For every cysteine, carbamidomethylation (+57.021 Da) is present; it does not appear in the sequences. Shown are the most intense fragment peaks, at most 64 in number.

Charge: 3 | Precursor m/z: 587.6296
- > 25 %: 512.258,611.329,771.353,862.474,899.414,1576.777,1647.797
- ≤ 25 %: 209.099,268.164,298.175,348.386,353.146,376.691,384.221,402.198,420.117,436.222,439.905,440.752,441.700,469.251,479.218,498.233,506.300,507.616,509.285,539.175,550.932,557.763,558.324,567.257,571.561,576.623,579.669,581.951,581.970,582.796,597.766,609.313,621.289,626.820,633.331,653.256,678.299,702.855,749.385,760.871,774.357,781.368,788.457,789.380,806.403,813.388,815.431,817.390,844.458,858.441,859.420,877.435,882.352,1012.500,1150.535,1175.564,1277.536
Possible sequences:
* LAGDKTYLQCVEAHR 99%
Modifications: only the fixed ones | Chemical formula: C75H121N23O24S | Calculated mass: 1759.8676 Da | Error: -0.3 ppm | Cleavages seen: 9 of 14 | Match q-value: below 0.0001 | Source protein: MCP-signal associated domain protein (CCNA_00888, A0A0H3C4V2) | Protein positions: 52-66 | Species: Caulobacter vibrioides | Neutral mass: 1759.867 Da
Fragment assignments: 402.20 = internal GDKT, 441.70 = y7-NH3²⁺, 498.23 = y8-NH3²⁺, 506.30 = internal KTYL, 512.26 = y4, 567.26 = b10-NH3²⁺, 581.95 = precursor-NH3³⁺, 611.33 = y5, 702.86 = y11²⁺, 749.39 = b7, 771.35 = y6, 844.46 = b8-H2O, 862.47 = b8, 899.41 = y7, 1012.50 = y8, 1150.54 = b10, 1175.56 = y9, 1576.78 = y13, 1647.80 = y14

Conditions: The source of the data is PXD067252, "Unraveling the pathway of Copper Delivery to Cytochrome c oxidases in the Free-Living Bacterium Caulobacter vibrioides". The material is from Caulobacter vibrioides NA1000. Recorded for this sample: strain: NA1000; material: whole cells. The peptides result from digestion with trypsin. Acquisition instrument: timsTOF Pro.